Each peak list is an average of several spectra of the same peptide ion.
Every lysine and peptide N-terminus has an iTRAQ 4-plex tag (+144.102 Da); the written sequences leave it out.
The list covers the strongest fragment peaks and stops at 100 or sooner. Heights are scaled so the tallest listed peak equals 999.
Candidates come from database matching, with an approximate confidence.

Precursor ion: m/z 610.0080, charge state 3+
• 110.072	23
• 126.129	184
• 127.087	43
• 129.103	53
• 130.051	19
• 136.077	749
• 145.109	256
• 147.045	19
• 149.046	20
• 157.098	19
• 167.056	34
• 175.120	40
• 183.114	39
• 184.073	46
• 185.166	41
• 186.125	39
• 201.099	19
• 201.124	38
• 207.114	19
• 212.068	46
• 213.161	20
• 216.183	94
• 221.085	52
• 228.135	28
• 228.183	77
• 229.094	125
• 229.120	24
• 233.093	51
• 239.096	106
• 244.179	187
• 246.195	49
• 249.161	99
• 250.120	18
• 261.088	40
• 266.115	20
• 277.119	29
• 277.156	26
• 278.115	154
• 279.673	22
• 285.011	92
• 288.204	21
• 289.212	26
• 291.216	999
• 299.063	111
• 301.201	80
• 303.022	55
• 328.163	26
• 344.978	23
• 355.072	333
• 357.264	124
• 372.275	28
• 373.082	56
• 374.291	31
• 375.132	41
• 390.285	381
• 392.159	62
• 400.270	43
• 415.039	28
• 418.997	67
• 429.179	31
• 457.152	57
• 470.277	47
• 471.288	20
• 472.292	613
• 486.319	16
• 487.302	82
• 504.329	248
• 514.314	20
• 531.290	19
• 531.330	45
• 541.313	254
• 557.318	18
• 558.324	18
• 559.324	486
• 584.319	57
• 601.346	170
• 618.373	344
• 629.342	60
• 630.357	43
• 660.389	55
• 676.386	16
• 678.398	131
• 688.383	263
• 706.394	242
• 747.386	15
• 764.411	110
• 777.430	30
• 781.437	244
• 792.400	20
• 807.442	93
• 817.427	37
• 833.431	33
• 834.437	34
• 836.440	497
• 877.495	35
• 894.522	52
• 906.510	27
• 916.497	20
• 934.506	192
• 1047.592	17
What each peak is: [(291.22, "y1 +K"), (390.29, "y2 +V"), (504.33, "y3 +N"), (618.37, "y4 +N"), (781.44, "y5 +Y"), (894.52, "y6 +L"), (244.18, "b1 +V"), (357.26, "b2 +L"), (472.29, "b3 +D"), (559.32, "b4 +S"), (706.39, "b5 +F"), (934.51, "b7 +EV"), (1047.59, "b8 +L"), (372.28, "y2-H2O"), (486.32, "y3-H2O"), (487.30, "y3-NH3"), (601.35, "y4-NH3"), (764.41, "y5-NH3"), (877.50, "y6-NH3"), (541.31, "b4-H2O"), (688.38, "b5-H2O"), (817.43, "b6-H2O"), (916.50, "b7-H2O"), (216.18, "a1"), (531.33, "a4"), (678.40, "a5"), (906.51, "a7"), (185.17, "int. VL-CO"), (201.10, "int. NN-CO"), (201.12, "int. LD-CO"), (213.16, "int. VL"), (229.09, "int. NN"), (229.12, "int. LD"), (249.16, "int. LY-CO"), (250.12, "int. YN-CO"), (277.12, "int. FE"), (277.16, "int. LY"), (278.12, "int. YN"), (328.16, "int. NNV"), (392.16, "int. YNN"), (136.08, "imm Y"), (145.11, "tag ion")]
Possible sequences: {"VLDSFEVLYNNVK": 0.99}
Calculated monoisotopic mass: 1827.0022 Da
Stretches of unproven order: E6-V7

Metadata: The sample is from Plasmodium falciparum. Fragmentation type: HCD.